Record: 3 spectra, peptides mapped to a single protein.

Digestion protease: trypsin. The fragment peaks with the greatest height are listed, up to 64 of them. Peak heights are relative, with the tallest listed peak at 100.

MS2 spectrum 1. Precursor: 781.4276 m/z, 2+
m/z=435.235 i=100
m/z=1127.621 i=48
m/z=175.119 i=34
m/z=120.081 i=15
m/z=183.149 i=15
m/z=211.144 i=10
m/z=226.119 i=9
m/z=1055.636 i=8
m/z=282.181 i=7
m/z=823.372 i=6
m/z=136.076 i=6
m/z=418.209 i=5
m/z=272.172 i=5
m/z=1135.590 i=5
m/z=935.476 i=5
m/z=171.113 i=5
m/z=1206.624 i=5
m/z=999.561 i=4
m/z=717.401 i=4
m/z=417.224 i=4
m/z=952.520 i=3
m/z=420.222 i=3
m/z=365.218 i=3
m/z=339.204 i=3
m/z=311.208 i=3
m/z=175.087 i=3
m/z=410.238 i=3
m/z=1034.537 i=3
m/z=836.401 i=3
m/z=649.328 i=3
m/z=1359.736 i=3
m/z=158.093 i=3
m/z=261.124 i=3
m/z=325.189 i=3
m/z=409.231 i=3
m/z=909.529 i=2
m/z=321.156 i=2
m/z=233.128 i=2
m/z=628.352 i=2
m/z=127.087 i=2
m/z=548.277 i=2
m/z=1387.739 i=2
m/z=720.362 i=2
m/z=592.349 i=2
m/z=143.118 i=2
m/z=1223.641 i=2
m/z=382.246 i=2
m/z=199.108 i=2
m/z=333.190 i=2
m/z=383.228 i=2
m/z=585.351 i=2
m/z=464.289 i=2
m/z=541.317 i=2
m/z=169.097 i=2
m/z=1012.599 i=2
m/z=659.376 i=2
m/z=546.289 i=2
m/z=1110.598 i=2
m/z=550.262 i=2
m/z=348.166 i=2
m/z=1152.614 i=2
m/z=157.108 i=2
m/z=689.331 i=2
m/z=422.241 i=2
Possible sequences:
- GAPLATVVFRDPYR (99%)
Peak annotations: 120.081 -> imm(F), 136.076 -> imm(Y), 157.108 -> y1-H2O, 158.093 -> y1-NH3, 169.097 -> AP internal, 175.119 -> y1, 183.149 -> PL-CO internal, 211.144 -> PL internal, 226.119 -> b3, 233.128 -> PY-CO internal, 261.124 -> PY internal, 282.181 -> APL internal, 311.208 -> a4, 321.156 -> y2-NH3, 339.204 -> b4, 382.246 -> a5, 383.228 -> PLAT internal, 410.238 -> b5, 417.224 -> y3-H2O, 418.209 -> y3-NH3, 435.235 -> y3, 550.262 -> y4, 592.349 -> b7-H2O, 689.331 -> y5-NH3, 717.401 -> y12++, 836.401 -> y6-NH3, 935.476 -> y7-NH3, 1012.599 -> b10, 1034.537 -> y8-NH3, 1110.598 -> b11-NH3, 1127.621 -> b11, 1135.590 -> y9-NH3, 1152.614 -> y9, 1206.624 -> y10-NH3, 1359.736 -> a13, 1387.739 -> b13

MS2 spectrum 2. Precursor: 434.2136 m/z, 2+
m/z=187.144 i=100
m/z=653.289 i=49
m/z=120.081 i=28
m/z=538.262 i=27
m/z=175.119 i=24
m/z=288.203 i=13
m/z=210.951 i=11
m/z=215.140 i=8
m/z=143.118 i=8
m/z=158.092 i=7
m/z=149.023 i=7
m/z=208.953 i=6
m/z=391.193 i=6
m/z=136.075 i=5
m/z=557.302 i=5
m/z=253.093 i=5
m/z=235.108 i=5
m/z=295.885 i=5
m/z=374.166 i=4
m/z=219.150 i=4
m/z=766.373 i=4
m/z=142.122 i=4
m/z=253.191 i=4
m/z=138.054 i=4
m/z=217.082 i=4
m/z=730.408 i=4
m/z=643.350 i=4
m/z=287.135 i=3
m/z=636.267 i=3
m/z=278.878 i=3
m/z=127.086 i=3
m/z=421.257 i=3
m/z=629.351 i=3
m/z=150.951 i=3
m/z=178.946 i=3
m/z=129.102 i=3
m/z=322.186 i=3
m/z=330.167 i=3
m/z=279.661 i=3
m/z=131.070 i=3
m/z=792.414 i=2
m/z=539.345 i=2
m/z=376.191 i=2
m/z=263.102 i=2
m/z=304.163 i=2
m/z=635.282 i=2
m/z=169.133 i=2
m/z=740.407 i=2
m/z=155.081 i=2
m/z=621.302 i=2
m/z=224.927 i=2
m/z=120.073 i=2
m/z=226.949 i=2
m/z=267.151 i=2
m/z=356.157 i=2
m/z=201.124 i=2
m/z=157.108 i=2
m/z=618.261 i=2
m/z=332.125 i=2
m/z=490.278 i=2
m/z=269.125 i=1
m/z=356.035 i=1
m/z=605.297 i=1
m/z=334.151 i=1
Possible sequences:
- TLDFSER (99%)
Peak annotations: 120.081 -> imm(F), 157.108 -> y1-H2O, 158.092 -> y1-NH3, 175.119 -> y1, 187.144 -> a2, 215.140 -> b2, 217.082 -> SE internal, 235.108 -> FS internal, 263.102 -> DF internal, 287.135 -> y2-NH3, 304.163 -> y2, 330.167 -> b3, 374.166 -> y3-NH3, 391.193 -> y3, 538.262 -> y4, 635.282 -> y5-H2O, 636.267 -> y5-NH3, 653.289 -> y5, 766.373 -> y6

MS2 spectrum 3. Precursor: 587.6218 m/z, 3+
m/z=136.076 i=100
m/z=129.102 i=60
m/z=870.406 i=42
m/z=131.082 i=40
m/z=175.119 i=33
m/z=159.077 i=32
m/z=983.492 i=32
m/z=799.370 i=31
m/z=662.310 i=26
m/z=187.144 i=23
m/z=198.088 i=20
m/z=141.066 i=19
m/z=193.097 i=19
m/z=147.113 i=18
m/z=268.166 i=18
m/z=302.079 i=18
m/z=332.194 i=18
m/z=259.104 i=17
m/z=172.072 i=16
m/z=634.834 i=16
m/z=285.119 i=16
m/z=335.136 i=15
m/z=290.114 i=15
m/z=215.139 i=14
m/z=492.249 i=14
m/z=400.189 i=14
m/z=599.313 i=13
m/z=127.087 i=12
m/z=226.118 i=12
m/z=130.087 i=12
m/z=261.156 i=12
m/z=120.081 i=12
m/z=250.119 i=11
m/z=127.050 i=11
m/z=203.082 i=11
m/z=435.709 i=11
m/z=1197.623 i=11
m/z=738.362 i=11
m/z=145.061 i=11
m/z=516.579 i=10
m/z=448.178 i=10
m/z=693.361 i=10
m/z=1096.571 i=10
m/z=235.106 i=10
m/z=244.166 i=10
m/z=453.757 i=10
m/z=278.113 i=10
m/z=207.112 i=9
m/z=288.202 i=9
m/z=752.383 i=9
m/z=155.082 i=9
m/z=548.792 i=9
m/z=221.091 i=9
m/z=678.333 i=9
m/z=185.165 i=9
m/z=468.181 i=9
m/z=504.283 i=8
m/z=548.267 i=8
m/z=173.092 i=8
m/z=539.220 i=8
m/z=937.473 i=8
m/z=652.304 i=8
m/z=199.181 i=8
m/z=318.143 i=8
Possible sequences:
- ASGNYATIIAHNTDANK (99%)
Peak annotations: 127.050 -> SG-H2O internal, 129.102 -> y1-H2O, 130.087 -> y1-NH3, 131.082 -> y2++, 136.076 -> imm(Y), 141.066 -> b2-H2O, 145.061 -> SG internal, 147.113 -> y1, 155.082 -> AT-H2O internal, 159.077 -> b2, 172.072 -> GN internal, 173.092 -> AT internal, 187.144 -> TI-CO internal, 198.088 -> b3-H2O, 207.112 -> YA-CO internal, 215.139 -> TI internal, 235.106 -> YA internal, 250.119 -> NY-CO internal, 259.104 -> SGN internal, 261.156 -> y2, 278.113 -> NY internal, 332.194 -> y3, 335.136 -> GNY internal, 400.189 -> y7++, 435.709 -> y8++, 468.181 -> HNTD internal, 492.249 -> y9++, 548.267 -> y5, 548.792 -> y10++, 599.313 -> y11++, 634.834 -> y12++, 662.310 -> y6, 799.370 -> y7, 870.406 -> y8, 983.492 -> y9, 1096.571 -> y10, 1197.623 -> y11

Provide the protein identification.
Ribosomal protein L8 (PTSG_08018, F2UHR9, Salpingoeca rosetta).

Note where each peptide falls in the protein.
TLDFSER (31-37), GAPLATVVFRDPYR (55-68), ASGNYATIIAHNTDANK (129-145).

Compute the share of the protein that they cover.
covered=38; length=255 residues; coverage=15%